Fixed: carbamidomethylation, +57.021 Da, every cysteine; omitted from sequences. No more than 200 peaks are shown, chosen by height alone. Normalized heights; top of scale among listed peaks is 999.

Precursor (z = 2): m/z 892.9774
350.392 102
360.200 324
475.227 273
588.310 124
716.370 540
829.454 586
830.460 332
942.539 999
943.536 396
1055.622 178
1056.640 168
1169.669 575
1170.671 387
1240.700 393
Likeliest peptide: LTTDNANILLQIDNAR (99%)
Modified residues: none
Molecular formula: C75H129N23O27
Calculated monoisotopic mass: 1783.9428 Da
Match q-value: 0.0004
Taxon: Homo sapiens
Residues whose order the peaks leave open: L1-N5, N14-R16
Peak identities:
y8: 942.539
y7: 829.454
y10: 1169.669
y6: 716.370
y8 isotope: 943.536
y11: 1240.700
y10 isotope: 1170.671
y7 isotope: 830.460
y3: 360.200
y4: 475.227
y9: 1055.622
y5: 588.310

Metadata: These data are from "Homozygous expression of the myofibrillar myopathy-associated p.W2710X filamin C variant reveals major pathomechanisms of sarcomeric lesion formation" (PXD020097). The sample originates from Mus musculus. Laser microdissection of type I and II soleus fiber sarcoplasm; formic acid lysis, reduction/alkylation, tryptic digestion; ~200 ng peptides on UltiMate 3000 nano LC coupled to Q Exactive, label-free DDA; Mascot search, spectral counting. Experimental condition: material: soleus muscle fiber sarcoplasm, laser-microdissected; extract: tryptic digest. Proteolysis: trypsin. Spectra were acquired on Q Exactive.